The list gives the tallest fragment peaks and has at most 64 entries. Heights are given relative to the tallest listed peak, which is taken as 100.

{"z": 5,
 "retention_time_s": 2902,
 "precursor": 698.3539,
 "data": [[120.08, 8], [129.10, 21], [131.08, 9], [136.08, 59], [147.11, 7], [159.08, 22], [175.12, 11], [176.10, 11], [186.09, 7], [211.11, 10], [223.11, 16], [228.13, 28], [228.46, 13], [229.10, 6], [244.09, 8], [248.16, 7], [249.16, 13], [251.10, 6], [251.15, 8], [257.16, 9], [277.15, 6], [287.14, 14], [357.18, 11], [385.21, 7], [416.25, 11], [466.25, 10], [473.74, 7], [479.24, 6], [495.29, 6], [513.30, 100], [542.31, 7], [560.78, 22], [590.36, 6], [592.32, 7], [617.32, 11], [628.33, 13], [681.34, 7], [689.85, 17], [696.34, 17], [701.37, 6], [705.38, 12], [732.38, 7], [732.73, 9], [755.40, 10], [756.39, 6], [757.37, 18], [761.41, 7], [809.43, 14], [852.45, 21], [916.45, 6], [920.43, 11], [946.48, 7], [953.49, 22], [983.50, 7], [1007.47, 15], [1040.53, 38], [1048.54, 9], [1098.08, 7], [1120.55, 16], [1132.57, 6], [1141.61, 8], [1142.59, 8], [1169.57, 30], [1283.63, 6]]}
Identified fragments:
- 147.11: y1
- 416.25: y4
- 513.30: y5
- 257.16: y5++
- 628.33: y6
- 757.37: y7
- 920.43: y8
- 1007.47: y9
- 159.08: b2
- 287.14: b3
- 129.10: y1-H2O
- 495.29: y5-H2O
- 946.48: b17-H2O++
- 1132.57: b21-NH3++
- 131.08: a2
- 244.09: int(GDA)
- 479.24: int(PMIH)
- 592.32: int(PMIHI)
- 136.08: imm(Y)
Candidates:
- TGQPMIHIYLDKETGKPKGDATVSYEDPPTAK [probable, 90%]
Mods: none; Elemental formula: C154H243N39O51S; Monoisotopic mass: 3486.7341 Da; Mass error: -0.3 ppm; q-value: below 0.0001; Protein's organism: Homo sapiens; Residues the ladder does not order: T1-G2, P4-V23, P29-A31
Further peaks fit a co-eluting peptide: LNESTFDTQITK, charge 2, m/z 698.85; its peaks: b2 228.13, y2 248.16, b3 357.18, y6 705.38, y7 852.45, y8 953.49, y9 1040.53, y10 1169.57

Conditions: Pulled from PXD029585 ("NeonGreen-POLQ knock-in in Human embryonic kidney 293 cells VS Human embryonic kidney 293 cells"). This one is from Homo sapiens. Recorded for this sample: strain: HEK-293T; material: nuclear extract; extract: mNeonGreen-Trap immunoprecipitation. Digestion: trypsin. Mass spectrometer: Orbitrap Exploris 480. Fragmentation method: HCD.